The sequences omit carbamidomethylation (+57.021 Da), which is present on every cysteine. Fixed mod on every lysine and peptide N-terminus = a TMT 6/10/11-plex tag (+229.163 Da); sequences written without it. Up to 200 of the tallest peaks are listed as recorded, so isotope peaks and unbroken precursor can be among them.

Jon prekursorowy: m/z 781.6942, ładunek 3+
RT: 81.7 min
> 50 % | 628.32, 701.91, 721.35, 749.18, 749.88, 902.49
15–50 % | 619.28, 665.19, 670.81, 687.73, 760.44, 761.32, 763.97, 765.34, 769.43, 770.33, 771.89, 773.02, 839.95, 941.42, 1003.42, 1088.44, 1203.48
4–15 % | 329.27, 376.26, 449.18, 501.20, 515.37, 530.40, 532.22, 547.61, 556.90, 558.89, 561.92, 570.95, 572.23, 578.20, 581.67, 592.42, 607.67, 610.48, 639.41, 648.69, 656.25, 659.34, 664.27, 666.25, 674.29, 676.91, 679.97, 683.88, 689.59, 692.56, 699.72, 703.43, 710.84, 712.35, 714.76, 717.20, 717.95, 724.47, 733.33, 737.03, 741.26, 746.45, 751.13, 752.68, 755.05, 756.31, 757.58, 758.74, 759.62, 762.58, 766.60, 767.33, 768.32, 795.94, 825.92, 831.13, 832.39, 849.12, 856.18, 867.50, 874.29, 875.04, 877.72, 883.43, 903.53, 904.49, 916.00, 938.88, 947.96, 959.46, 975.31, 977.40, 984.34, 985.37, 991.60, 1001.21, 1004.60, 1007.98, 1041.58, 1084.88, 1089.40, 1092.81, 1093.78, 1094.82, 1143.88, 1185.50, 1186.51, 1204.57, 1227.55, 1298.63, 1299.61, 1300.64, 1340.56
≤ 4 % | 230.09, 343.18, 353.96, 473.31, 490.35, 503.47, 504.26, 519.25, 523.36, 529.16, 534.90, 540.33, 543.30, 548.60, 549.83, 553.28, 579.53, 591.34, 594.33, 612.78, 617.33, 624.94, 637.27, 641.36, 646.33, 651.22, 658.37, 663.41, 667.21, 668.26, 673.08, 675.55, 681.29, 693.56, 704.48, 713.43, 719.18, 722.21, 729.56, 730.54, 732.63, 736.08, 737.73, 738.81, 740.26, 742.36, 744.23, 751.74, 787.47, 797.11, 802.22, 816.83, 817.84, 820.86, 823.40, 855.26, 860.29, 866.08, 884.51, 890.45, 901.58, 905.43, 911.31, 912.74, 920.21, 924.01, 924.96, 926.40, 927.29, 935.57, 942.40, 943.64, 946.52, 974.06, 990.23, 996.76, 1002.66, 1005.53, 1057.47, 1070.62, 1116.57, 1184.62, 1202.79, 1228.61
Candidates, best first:
1) VWGSQDTHDFYLSECNR	very high
Modifications: only the fixed ones
Elemental formula: C99[13C]4H148N27[15N]O33S
Precursor mass error: +0.8 ppm
Matched intensity: 39%
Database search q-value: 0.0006
Neutral mass: 2342.061 Da
Ions assigned: 329.27 (b1) | 449.18 (y3) | 515.37 (b2) | 561.92 (b8-H2O++) | 570.95 (b8++) | 578.20 (y4) | 619.28 (b9-H2O++) | 628.32 (b9++) | 659.34 (b4) | 665.19 (y5) | 666.25 (y5 M+1) | 670.81 (y10++) | 701.91 (b10++) | 721.35 (y11++) | 769.43 (b5-H2O) | 787.47 (b5) | 839.95 (b12++) | 902.49 (b6) | 903.53 (b6 M+1) | 941.42 (y7) | 942.40 (y7 M+1) | 947.96 (b14++) | 1003.42 (b7) | 1004.60 (b7 M+1) | 1088.44 (y8) | 1089.40 (y8 M+1) | 1185.50 (y9-H2O) | 1186.51 (y9-H2O M+1) | 1203.48 (y9) | 1204.57 (y9 M+1) | 1340.56 (y10)

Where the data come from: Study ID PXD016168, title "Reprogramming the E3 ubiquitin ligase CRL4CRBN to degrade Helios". organism=Homo sapiens. The sample: run type: fraction series; strain: Jurkat; material: cells; health: T-cell acute lymphoblastic leukemia cell line; time: 4 hours; tmt channels: vehicle (DMSO) x3, ALV1 1 µM, ALV2 1 µM; fraction: 4. Enzymatic digestion was performed using trypsin. Fragment spectra were generated by CID and measured on Orbitrap Fusion Lumos. Fragment masses are of low resolution, good to about 0.5 m/z.